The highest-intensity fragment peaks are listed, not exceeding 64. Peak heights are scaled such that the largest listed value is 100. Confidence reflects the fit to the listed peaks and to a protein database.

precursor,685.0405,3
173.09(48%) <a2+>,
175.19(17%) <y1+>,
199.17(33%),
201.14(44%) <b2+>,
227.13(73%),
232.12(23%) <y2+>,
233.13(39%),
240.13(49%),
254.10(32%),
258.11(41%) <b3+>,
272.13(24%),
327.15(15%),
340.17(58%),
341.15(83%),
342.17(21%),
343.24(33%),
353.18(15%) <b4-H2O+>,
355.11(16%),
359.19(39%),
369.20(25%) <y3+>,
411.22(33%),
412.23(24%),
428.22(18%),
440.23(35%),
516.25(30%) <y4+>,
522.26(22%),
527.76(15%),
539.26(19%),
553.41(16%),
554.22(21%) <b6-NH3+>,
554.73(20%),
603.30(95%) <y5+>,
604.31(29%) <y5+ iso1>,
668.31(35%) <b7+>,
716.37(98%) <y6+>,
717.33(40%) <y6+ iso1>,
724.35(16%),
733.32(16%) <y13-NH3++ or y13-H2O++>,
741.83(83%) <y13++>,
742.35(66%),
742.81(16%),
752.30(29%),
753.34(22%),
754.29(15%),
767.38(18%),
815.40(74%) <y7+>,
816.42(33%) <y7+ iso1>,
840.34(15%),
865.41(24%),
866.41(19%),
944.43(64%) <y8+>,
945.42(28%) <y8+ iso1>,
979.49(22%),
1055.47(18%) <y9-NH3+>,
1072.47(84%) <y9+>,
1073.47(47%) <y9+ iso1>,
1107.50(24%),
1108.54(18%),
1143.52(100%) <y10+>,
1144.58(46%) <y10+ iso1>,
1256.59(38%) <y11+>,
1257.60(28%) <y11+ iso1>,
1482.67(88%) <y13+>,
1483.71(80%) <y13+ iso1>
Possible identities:
* ISGLTVPELAQEVISFHGR, 0.99
PTMs: none; Elemental formula: C92H149N25O28; Error: -0.3 ppm; Matched intensity: 58%; Cleavages seen: 15 of 18; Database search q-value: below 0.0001; Source protein: glutamate synthase (ferredoxin) (Tery_0466, Q119A1); Species: Trichodesmium erythraeum

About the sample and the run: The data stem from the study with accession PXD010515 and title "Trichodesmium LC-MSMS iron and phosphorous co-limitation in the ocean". Sample organism: Trichodesmium erythraeum IMS101. Conditions of this sample: strain: IMS101. Peptides were generated by digestion with trypsin. The mass spectrometer used for acquisition was Orbitrap Fusion. Expect fragment mass errors of up to 0.5 m/z.